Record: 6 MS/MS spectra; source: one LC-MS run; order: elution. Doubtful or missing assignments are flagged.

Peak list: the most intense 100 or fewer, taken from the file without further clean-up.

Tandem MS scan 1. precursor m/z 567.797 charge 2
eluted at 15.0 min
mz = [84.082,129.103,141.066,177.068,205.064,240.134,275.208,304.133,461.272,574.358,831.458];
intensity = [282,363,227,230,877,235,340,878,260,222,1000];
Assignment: M[Oxidation]GVGEAIADKK - almost certain
Mods: oxidation on M1 | Share of listed intensity explained: 100% | Cleavages seen: 5 of 10 | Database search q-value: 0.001 | Specificity: one end was not made by the enzyme
Peak identities: 831.46 is y(8); 304.13 is b(3); 205.06 is b(2); 129.10 is y(1)-H2O; 275.21 is y(2); 84.08 is imm(K-NH3); 461.27 is y(4); 240.13 is b(3)-CH4SO; 177.07 is a(2); 141.07 is b(2)-CH4SO; 574.36 is y(5)

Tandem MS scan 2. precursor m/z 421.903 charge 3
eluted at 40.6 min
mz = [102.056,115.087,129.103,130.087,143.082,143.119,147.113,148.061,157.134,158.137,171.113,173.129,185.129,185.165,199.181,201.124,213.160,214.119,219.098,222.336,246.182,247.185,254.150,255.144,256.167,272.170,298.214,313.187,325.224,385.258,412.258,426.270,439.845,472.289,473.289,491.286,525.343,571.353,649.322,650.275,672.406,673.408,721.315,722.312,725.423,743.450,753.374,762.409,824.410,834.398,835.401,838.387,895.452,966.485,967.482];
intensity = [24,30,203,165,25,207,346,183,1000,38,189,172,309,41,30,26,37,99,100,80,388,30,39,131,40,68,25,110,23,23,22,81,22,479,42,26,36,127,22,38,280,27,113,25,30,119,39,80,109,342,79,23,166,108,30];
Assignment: AILAAAGIAEDVK with a sodium ion in place of a proton (+21.982 Da) (unlocalised) - highly likely
Peak identities: 157.13 is a(2); 246.18 is y(2); 147.11 is y(1); 185.13 is b(2); 143.12 is int(GI-CO); 129.10 is y(1)-H2O; 171.11 is int(GI); 895.45 is y(9); 130.09 is y(1)-NH3; 313.19 is int(AAGI); 824.41 is y(8); 966.49 is y(10); 214.12 is int(AAA); 256.17 is int(LAA); 753.37 is y(7); 158.14 is a(2) iso1; 115.09 is int(AA-CO); 967.48 is y(10) iso1; 247.19 is y(2) iso1; 298.21 is b(3); 143.08 is int(AA)

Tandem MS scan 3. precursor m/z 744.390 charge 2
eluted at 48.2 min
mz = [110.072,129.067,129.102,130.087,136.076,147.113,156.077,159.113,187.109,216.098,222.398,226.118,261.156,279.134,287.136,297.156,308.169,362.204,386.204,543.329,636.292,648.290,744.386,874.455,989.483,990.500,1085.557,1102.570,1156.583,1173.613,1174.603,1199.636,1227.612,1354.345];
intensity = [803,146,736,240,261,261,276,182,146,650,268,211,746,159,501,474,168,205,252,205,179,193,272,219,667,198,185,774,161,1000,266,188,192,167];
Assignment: VSQALDILTYTNK with a sodium ion in place of a proton (+21.982 Da) (unlocalised) - highly likely
Peak identities: 1173.61 is y(10); 1102.57 is y(9); 261.16 is y(2); 129.10 is y(1)-H2O; 989.48 is y(8); 216.10 is int(SQ); 287.14 is int(SQA); 297.16 is b(3)-H2O; 744.39 is prec++; 147.11 is y(1); 136.08 is imm(Y); 386.20 is b(4); 130.09 is y(1)-NH3; 362.20 is y(3); 1227.61 is b(11); 1199.64 is a(11); 1085.56 is y(9)-NH3; 159.11 is a(2); 636.29 is b(6); 1156.58 is y(10)-NH3; 187.11 is b(2)

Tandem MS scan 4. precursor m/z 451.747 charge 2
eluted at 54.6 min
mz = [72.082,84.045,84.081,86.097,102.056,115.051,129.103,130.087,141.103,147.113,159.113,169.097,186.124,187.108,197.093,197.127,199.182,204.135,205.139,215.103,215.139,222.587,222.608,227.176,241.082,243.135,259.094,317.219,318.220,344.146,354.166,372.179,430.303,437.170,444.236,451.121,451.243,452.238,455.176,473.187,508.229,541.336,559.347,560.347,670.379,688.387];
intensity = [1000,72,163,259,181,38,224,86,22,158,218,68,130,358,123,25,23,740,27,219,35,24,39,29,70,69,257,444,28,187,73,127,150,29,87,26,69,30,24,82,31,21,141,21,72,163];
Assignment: [Formyl]-SVEEILGK - highly likely
Mods: formylation on the N-terminus | Share of listed intensity explained: 89% | Cleavages seen: 6 of 7 | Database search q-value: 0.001
Peak identities: 72.08 is imm(V); 204.14 is y(2); 317.22 is y(3); 187.11 is a(2); 86.10 is imm(L/I); 259.09 is int(EE); 129.10 is y(1)-H2O; 215.10 is b(2); 344.15 is b(3); 102.06 is imm(E); 84.08 is imm(K-NH3); 688.39 is y(6); 147.11 is y(1); 430.30 is y(4); 559.35 is y(5); 186.12 is y(2)-H2O; 372.18 is int(EEI); 197.09 is b(2)-H2O; 130.09 is y(1)-NH3; 473.19 is b(4); 354.17 is int(EEI-H2O); 670.38 is y(6)-H2O; 84.05 is imm(E-H2O); 241.08 is int(EE-H2O); 243.14 is int(EI); 215.14 is int(EI-CO); 227.18 is int(IL); 318.22 is y(3) iso1; 205.14 is y(2) iso1; 455.18 is b(4)-H2O; 199.18 is int(IL-CO); 560.35 is y(5) iso1; 541.34 is y(5)-H2O

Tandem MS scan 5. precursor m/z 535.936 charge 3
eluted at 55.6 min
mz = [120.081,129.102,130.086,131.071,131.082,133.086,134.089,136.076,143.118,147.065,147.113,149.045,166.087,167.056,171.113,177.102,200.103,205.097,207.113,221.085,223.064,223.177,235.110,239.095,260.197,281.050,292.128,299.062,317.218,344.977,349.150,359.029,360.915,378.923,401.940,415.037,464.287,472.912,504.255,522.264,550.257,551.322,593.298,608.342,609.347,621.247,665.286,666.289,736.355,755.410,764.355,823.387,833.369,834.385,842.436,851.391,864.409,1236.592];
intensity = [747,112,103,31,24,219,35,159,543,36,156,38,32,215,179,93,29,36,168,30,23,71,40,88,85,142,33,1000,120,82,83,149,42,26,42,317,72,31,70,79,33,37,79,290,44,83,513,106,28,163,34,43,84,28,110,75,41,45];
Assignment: GLAQGTDVSFGSFGLK with a sodium ion in place of a proton (+21.982 Da); the site is not settled - highly likely
Peak identities: 120.08 is imm(F); 143.12 is a(2); 665.29 is b(7); 608.34 is y(6); 171.11 is b(2); 207.11 is int(SF-CO); 755.41 is y(7); 147.11 is y(1); 317.22 is y(3); 129.10 is y(1)-H2O; 842.44 is y(8); 666.29 is b(7) iso1; 130.09 is y(1)-NH3; 177.10 is int(FG-CO); 260.20 is y(2); 833.37 is b(9)-H2O; 349.15 is int(GSFG); 851.39 is b(9); 464.29 is y(4); 1236.59 is y(12); 609.35 is y(6) iso1; 235.11 is int(SF); 551.32 is y(5); 205.10 is int(FG); 764.36 is b(8); 292.13 is int(SFG); 200.10 is int(AQ)

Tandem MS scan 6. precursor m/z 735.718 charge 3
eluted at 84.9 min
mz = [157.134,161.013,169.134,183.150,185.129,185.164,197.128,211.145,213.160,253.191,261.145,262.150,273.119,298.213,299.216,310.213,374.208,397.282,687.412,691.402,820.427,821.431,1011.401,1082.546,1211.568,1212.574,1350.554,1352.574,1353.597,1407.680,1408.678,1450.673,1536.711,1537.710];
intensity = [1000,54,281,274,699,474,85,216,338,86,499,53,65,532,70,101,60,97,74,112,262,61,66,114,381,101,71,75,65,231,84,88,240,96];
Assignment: AILVESGQPVEFDEPLVVIE and a sodium ion in place of a proton (+21.982 Da), position not fixed by the fragments - about even
Peak identities: 157.13 is a(2); 185.13 is b(2); 298.21 is b(3); 261.15 is y(2); 185.16 is int(LV-CO); 1211.57 is y(10); 213.16 is int(LV); 169.13 is int(PV-CO); 183.15 is int(PL-CO); 820.43 is y(7); 1536.71 is b(14); 1407.68 is y(12); 211.15 is int(PL); 1082.55 is y(9); 310.21 is int(PLV); 1212.57 is y(10) iso1; 397.28 is b(4); 1537.71 is b(14) iso1; 197.13 is int(PV); 1408.68 is y(12) iso1; 299.22 is b(3) iso1; 273.12 is int(SGQ); 821.43 is y(7) iso1; 262.15 is y(2) iso1

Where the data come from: The proteins were cleaved with trypsin. How were the ions fragmented? By HCD.